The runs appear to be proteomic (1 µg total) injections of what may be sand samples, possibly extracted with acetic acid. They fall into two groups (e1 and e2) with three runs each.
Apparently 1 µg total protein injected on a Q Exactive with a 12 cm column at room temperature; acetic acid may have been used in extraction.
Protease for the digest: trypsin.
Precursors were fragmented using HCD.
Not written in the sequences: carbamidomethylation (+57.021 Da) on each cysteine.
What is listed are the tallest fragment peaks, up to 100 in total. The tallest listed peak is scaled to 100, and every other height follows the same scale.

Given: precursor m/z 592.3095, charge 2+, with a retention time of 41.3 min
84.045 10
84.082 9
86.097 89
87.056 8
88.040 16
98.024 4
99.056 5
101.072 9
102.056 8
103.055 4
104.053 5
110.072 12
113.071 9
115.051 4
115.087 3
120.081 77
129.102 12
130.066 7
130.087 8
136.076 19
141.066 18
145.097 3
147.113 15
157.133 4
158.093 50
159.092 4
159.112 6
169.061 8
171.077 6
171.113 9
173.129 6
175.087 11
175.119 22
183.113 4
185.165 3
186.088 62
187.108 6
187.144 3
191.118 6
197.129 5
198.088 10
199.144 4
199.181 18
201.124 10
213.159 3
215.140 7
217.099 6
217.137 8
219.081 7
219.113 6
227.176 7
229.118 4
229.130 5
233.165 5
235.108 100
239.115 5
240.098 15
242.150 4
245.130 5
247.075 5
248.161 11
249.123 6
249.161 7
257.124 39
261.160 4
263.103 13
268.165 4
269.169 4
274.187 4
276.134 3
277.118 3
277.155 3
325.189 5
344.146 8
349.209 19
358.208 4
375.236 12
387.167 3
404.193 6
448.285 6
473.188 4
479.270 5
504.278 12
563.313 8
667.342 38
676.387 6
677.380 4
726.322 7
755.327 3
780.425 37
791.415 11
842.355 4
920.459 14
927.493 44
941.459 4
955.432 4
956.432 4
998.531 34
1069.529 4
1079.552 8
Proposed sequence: NAAFLYETVR (very strong, 99%)
Mods: none
Theoretical neutral mass: 1182.6033 Da
Precursor error: +0.9 ppm
Explained intensity: 54%
Specificity: one end was not made by the enzyme
Peak assignments:
175.119: y(1)
274.187: y(2)
375.236: y(3)
504.278: y(4)
667.342: y(5)
780.425: y(6)
927.493: y(7)
998.531: y(8)
186.088: b(2)
257.124: b(3)
404.193: b(4)
358.208: y(3)-NH3
169.061: b(2)-NH3
239.115: b(3)-H2O
240.098: b(3)-NH3
387.167: b(4)-NH3
87.056: a(1)
158.093: a(2)
229.130: a(3)
173.129: internal TV-CO
183.113: internal TV-H2O
191.118: internal AF-CO
201.124: internal TV
219.113: internal AF
233.165: internal FL-CO
249.161: internal LY-CO
261.160: internal FL
277.155: internal LY
84.045: imm E-H2O
86.097: imm L/I
102.056: imm E
120.081: imm F
136.076: imm Y